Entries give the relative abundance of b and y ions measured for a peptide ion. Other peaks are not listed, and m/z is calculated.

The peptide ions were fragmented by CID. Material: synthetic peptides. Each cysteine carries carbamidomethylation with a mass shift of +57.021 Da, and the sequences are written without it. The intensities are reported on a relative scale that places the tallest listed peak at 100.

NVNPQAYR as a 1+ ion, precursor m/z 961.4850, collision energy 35
338.182 7 y2
409.219 9 y3
537.278 4 y4
553.273 3 b5
624.310 22 b6
634.331 100 y5
748.374 21 y6
787.373 44 b7
847.442 41 y7

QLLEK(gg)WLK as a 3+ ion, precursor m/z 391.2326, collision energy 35
130.602 3 y2²⁺
147.113 49 y1
223.642 5 y3²⁺
242.150 11 b2
260.197 39 y2
344.711 100 y4²⁺
355.234 36 b3
363.711 15 b5²⁺
409.232 18 y5²⁺
446.276 55 y3
456.751 6 b6²⁺
465.774 89 y6²⁺
484.277 6 b4
513.293 10 b7²⁺
522.316 9 y7²⁺
688.414 8 y4
817.457 2 y5
912.494 1 b6

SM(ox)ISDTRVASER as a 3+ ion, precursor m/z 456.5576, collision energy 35
175.119 1 y1
235.075 14 b2
304.162 2 y2
348.159 8 b3
391.194 1 y3
404.187 1 b7²⁺
409.728 100 y7²⁺
435.191 32 b4
467.241 5 y8²⁺
510.757 55 y9²⁺
532.756 2 b10²⁺
550.218 15 b5
561.299 1 y5
567.299 91 y10²⁺
640.817 2 y11²⁺
651.265 5 b6

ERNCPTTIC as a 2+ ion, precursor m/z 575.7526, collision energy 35
179.048 28 y1
286.151 2 b2
292.133 23 y2
393.180 10 y3
400.194 3 b3
430.190 6 b7²⁺
486.732 29 b8²⁺
494.228 3 y4
511.231 17 y8²⁺
560.225 26 b4
591.281 18 y5
657.277 2 b5
751.311 2 y6
758.325 17 b6
859.373 30 b7
865.354 6 y7
972.457 100 b8

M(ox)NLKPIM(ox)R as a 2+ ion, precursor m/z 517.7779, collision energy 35
175.119 4 y1
262.086 9 b2
322.154 100 y2
375.170 15 b3
503.265 4 b4
532.291 30 y4
660.386 11 y5
773.470 4 y6